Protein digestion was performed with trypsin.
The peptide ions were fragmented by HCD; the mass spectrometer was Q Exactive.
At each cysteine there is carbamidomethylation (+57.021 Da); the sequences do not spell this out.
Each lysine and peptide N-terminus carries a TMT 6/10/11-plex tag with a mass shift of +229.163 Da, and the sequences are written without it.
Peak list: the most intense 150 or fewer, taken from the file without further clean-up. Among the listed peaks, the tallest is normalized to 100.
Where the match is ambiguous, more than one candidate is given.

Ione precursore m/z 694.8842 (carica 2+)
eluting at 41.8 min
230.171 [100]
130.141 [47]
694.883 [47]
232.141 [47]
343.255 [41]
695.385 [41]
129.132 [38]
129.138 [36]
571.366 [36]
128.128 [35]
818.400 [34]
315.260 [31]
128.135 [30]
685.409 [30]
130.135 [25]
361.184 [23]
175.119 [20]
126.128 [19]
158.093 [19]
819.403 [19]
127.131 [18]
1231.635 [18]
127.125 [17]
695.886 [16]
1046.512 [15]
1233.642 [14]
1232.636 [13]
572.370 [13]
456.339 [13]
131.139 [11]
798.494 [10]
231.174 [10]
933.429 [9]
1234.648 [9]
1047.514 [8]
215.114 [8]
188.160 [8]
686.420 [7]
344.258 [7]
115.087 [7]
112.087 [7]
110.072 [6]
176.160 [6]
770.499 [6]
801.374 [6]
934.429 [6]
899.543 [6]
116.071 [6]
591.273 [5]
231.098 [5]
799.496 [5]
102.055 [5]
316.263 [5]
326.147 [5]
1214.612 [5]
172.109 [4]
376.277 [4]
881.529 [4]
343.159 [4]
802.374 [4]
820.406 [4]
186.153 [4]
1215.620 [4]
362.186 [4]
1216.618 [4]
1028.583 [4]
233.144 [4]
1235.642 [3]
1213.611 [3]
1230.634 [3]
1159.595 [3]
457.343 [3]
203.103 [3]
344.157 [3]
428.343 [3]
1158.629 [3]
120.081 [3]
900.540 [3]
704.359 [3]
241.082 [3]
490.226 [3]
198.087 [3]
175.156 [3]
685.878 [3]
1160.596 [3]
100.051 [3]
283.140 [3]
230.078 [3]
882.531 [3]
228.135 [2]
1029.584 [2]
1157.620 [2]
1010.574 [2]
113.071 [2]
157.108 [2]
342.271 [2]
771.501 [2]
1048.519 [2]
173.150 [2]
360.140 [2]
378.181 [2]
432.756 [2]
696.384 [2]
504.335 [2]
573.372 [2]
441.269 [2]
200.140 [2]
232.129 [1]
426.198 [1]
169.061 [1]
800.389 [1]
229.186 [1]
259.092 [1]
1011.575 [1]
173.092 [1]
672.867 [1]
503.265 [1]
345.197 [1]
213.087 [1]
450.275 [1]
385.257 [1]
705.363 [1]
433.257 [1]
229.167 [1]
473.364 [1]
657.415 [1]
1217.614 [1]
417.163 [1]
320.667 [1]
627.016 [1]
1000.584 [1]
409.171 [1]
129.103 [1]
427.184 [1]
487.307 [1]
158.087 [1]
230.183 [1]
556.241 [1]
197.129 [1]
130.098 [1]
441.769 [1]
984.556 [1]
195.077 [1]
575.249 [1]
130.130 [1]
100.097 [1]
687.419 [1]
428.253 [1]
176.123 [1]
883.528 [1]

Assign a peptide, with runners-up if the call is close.
IIDNITEEGR [very high]

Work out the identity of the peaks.
230.171 (tag ion), 130.141 (tag reporter), 694.883 (precursor(2+)), 232.141 (y2), 343.255 (b1), 695.385 (precursor(2+) iso1), 129.132 (tag reporter), 129.138 (tag reporter), 571.366 (b3), 128.128 (tag reporter), 818.400 (y7), 315.260 (a1), 128.135 (tag reporter), 685.409 (b4), 130.135 (tag reporter), 361.184 (y3), 175.119 (y1), 126.128 (tag reporter), 158.093 (y1-17), 819.403 (y7 iso1), 127.131 (tag reporter), 127.125 (tag reporter), 695.886 (precursor(2+) iso2), 1046.512 (y9), 572.370 (b3 iso1), 456.339 (b2), 131.139 (tag reporter), 798.494 (b5), 231.174 (tag ion iso1), 933.429 (y8), 1047.514 (y9 iso1), 215.114 (y2-17), 344.258 (b1 iso1), 112.087 (immonium R-17), 770.499 (a5), 801.374 (y7-17), 934.429 (y8 iso1), 899.543 (b6), 591.273 (y5), 231.098 (internal-TE), 799.496 (b5 iso1), 102.055 (immonium E), 316.263 (a1 iso1), 881.529 (b6-18), 343.159 (internal-IDN), 802.374 (y7-17 iso1), 820.406 (y7 iso2), 362.186 (y3 iso1), 1028.583 (b7), 233.144 (y2 iso1), 457.343 (b2 iso1), 203.103 (internal-TE-28), 344.157 (y3-17), 428.343 (a2), 1158.629 (b8 iso1), 900.540 (b6 iso1), 704.359 (y6), 241.082 (internal-EE-18), 490.226 (y4), 685.878 (precursor-18(2+)), 230.078 (internal-DN), 882.531 (b6-18 iso1), 228.135 (internal-NI), 1029.584 (b7 iso1), 1157.620 (b8), 1010.574 (b7-18), 157.108 (y1-18), 771.501 (a5 iso1), 1048.519 (y9 iso2), 360.140 (internal-TEE), 696.384 (precursor(2+) iso3), 573.372 (b3 iso2), 200.140 (internal-NI-28), 800.389 (y7-18), 259.092 (internal-EE), 1011.575 (b7-18 iso1), 213.087 (internal-TE-18), 705.363 (y6 iso1), 657.415 (a4), 417.163 (internal-TEEG), 1000.584 (a7), 130.130 (tag reporter), 176.123 (y1 iso1), 883.528 (b6-18 iso2)

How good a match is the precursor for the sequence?
The calculated m/z comes out at 694.8828, for an error of +2.0 ppm.

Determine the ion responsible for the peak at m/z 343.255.
For m/z 343.255, the assignment is b1: the first residue (I), charge 1+.